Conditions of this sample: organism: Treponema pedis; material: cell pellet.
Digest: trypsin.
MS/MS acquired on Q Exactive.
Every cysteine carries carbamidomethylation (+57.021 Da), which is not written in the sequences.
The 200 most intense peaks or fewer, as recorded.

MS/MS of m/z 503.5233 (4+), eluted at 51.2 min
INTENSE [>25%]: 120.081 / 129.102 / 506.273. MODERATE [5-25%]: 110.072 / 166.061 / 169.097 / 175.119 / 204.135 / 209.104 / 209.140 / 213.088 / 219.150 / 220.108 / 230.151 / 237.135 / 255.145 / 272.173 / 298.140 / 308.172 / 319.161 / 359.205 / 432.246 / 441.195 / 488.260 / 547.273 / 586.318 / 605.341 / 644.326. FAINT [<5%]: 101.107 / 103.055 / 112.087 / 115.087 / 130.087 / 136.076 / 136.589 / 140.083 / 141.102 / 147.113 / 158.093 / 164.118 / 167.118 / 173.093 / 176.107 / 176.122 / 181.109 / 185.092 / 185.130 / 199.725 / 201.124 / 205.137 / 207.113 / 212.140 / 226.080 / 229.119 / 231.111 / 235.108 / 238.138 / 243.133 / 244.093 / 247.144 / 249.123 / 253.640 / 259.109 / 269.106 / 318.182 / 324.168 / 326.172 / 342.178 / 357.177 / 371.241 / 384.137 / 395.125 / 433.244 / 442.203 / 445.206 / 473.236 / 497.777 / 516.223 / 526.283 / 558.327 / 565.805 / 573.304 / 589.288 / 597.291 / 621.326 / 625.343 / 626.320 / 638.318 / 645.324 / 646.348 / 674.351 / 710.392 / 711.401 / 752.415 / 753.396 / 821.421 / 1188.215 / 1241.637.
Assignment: TKNEIKPAEFTFVFSPR
P(correct): 0.98
Molecular formula: C94H143N23O26 | Theoretical neutral mass: 2010.0575 Da | Mass error: +3.3 ppm | Intensity explained: 55% | Backbone bonds with an ion: 9 of 16 | Measured neutral mass: 2010.064 Da | Order not fixed by the main ion series: T1-K2, N3-E4, K6-T11
Annotated peaks:
101.107 Imm-K
112.087 Imm-R-NH3
120.081 Imm-F
136.589 y2++
141.102 internal PA-CO
158.093 y1-NH3
169.097 internal PA
175.119 y1
176.122 y1 M+1
185.092 internal SP
207.113 internal FS-CO
212.140 b2-H2O
219.150 internal FV-CO
226.080 internal NE-H2O
230.151 b2
231.111 internal FT-H2O
235.108 internal FS
243.133 internal EI
244.093 internal NE
247.144 internal FV
249.123 internal FT
253.640 y4++
255.145 y2-NH3
272.173 y2
298.140 internal PAE
342.178 y3-NH3
357.177 internal NEI
359.205 y3
445.206 internal PAEF
473.236 b4
488.260 y4-H2O
506.273 y4
558.327 a5
586.318 b5
605.341 y5
621.326 b11-H2O++
752.415 y6